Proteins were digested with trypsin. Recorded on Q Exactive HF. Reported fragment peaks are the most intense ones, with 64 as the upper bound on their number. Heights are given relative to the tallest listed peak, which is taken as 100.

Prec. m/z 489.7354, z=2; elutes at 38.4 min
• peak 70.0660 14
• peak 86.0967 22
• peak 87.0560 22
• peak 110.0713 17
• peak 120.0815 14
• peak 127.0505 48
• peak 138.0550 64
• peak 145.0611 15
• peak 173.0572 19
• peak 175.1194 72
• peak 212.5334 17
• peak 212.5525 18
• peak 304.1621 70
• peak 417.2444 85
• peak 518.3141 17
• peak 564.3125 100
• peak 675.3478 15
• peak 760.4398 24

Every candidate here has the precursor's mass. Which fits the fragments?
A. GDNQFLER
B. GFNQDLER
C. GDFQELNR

GDNQFLER, candidate A.

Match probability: 99%
Marked peaks: 564.31 is y4, 417.24 is y3, 175.12 is y1, 304.16 is y2, 87.06 is imm. N, 86.10 is imm. L/I, 173.06 is b2, 145.06 is a2, 675.35 is y5-NH3, 120.08 is imm. F